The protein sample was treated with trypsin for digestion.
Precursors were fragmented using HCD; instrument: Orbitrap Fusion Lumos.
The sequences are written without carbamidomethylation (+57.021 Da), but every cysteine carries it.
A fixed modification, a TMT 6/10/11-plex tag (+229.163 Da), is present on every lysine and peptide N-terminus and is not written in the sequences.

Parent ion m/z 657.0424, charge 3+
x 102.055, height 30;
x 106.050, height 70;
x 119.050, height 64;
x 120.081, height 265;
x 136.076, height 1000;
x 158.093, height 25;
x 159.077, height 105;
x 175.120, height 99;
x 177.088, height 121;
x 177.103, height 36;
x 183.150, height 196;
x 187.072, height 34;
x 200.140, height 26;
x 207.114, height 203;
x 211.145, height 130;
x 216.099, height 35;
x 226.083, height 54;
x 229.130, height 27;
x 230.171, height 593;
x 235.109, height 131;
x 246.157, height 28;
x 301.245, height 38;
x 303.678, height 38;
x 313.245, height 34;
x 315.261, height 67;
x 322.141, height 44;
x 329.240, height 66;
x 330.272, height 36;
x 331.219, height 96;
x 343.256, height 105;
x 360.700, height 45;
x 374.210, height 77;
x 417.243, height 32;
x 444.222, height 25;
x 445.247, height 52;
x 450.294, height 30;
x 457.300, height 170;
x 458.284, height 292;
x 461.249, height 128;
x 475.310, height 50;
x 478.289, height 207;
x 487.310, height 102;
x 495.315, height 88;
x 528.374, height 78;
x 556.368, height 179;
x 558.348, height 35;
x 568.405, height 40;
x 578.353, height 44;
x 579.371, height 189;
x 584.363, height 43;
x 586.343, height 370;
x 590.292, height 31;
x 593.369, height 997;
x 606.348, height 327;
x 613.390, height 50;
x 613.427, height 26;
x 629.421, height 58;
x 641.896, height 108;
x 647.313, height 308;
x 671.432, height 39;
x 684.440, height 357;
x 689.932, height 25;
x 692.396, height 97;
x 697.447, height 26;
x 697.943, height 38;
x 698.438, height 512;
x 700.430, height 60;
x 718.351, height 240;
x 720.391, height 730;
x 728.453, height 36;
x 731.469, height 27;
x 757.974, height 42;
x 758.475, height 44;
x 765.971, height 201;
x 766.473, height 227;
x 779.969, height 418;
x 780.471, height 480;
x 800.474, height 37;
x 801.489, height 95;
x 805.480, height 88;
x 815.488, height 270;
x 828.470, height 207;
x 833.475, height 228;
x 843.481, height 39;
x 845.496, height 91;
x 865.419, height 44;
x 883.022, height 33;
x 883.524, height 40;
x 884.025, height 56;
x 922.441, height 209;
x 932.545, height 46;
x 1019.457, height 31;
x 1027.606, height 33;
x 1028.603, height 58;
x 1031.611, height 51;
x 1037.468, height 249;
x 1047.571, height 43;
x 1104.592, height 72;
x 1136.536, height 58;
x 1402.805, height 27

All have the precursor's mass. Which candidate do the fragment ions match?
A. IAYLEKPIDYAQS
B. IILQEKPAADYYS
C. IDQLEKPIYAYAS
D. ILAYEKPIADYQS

C
b and y ions with a match: 3 for A, 3 for B, 13 for C and 3 for D.

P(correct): 99%
Explained peaks:
imm. E	102.06
y1	106.05
imm. Y	136.08
y2-H2O	159.08
y2	177.09
intact tag	230.17
a1	315.26
y3-H2O	322.14
b1	343.26
PIY internal	374.21
PIYA internal	445.25
b2	458.28
a3	558.35
KPI internal	568.41
b6-H2O^2+	584.36
b3	586.34
b6^2+	593.37
b7^2+	641.90
y10^2+	692.40
LEKP internal	697.45
b8^2+	698.44
QLEK internal	728.45
KPIY internal	731.47
b9^2+	779.97
b9^2+ isotope	780.47
a5	800.47
b10^2+	815.49
b5	828.47
b12^2+	932.55